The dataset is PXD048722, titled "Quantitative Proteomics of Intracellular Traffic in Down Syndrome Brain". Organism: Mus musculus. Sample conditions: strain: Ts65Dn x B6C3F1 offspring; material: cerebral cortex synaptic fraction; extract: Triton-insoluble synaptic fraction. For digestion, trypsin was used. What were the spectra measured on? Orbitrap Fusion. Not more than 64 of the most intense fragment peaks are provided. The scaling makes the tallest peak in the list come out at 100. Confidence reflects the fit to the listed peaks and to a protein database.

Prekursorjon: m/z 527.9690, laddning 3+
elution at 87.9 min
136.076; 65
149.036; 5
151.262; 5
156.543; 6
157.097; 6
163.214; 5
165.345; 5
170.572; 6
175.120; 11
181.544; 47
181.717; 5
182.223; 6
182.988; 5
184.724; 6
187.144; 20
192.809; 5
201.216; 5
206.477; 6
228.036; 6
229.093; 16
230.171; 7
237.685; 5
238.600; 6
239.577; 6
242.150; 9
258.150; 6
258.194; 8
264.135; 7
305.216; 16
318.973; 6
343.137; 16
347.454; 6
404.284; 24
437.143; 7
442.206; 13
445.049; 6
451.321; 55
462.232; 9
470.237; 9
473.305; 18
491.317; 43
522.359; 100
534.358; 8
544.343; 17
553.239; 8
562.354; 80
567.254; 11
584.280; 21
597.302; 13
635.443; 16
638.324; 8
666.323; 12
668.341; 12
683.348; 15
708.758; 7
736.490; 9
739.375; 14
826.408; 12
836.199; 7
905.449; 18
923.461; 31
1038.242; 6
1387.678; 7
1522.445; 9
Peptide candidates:
1. LQNNNVYTIAK[TMTpro], probability 0.99
Chemical formula: C64[13C]7H117N17[15N]2O21
Calculated monoisotopic mass: 1580.8847 Da
Precursor mass error: +0.3 ppm
Matched intensity: 38%
Backbone bonds with an ion: 8 of 10
Organism: Mus musculus
Precursor neutral mass: 1580.885 Da
Order taken from the database: L1-Q2
Ions assigned: 136.076 -> imm(Y); 242.150 -> b2+; 305.216 -> whole tag; 343.137 -> int(NNN); 442.206 -> int(NNNV); 451.321 -> y1+; 470.237 -> b4+; 522.359 -> y2+; 567.254 -> b5-NH3+; 584.280 -> b5+; 635.443 -> y3+; 666.323 -> b6-NH3+; 683.348 -> b6+; 736.490 -> y4+